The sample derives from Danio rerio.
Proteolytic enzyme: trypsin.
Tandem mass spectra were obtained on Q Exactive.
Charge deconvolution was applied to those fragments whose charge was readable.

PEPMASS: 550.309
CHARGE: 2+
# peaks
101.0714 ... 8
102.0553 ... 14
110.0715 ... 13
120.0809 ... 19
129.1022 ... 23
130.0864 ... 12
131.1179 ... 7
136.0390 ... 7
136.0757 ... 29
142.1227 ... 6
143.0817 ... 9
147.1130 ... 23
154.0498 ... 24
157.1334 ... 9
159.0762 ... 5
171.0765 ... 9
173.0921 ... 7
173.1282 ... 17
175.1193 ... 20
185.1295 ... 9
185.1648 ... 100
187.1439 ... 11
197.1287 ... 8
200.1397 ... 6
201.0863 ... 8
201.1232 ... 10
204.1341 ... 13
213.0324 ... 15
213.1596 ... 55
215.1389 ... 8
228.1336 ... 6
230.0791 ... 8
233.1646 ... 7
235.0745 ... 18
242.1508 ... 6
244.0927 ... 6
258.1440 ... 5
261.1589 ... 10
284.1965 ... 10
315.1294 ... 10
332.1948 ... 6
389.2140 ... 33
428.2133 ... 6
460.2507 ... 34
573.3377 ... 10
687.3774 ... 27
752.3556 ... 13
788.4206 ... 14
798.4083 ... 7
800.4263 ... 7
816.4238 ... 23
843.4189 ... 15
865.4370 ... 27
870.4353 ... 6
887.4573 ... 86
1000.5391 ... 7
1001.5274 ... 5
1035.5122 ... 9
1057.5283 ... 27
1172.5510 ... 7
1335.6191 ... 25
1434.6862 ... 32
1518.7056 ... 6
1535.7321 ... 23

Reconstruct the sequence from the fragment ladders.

The precursor is at m/z 550.309, its charge is 2+, and its neutral mass is 1098.603 Da.

y ions: C-terminus first, starting mass water plus a proton (19.018):
y1 147.1130: +128.0952 = K
y2 204.1341: +57.0211 = G
y3 332.1948: +128.0607 = Q
y4 389.2140: +57.0192 = G
y5 460.2507: +71.0367 = A
y6 573.3377: +113.0870 = L/I
y7 687.3774: +114.0397 = N
y8 816.4238: +129.0464 = E
y9 887.4573: +71.0335 = A
y10 1000.5391: +113.0818 = L/I
Going from the last y ion to the whole peptide (MH+): 99.07 = V

Take a proton (1.007) as the start and read the b series from the N-terminus:
b2 213.1596: +212.1523 = perhaps L/I + V (order unknown)
b3 284.1965: +71.0369 = A

Sequence matched: VLAENLAGQGK (theoretical mass 1098.603 Da). Caveat: nothing in these steps tells L from I.

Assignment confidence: 99%
Fragment annotation:
185.1648	a2
887.4573	y9
213.1596	b2
460.2507	y5
389.2140	y4
687.3774	y7
147.1130	y1
129.1022	y1-H2O
816.4238	y8
102.0553	immonium E
204.1341	y2
130.0864	y1-NH3
573.3377	y6
284.1965	b3
315.1294	int. AEN
157.1334	int. LA-CO
185.1295	int. LA
201.0863	int. AE
101.0714	immonium Q
173.0921	int. AE-CO
798.4083	y8-H2O
1000.5391	y10
870.4353	y9-NH3
228.1336	int. NL
428.2133	int. LAEN
200.1397	int. NL-CO
244.0927	int. EN
242.1508	int. LAG
332.1948	y3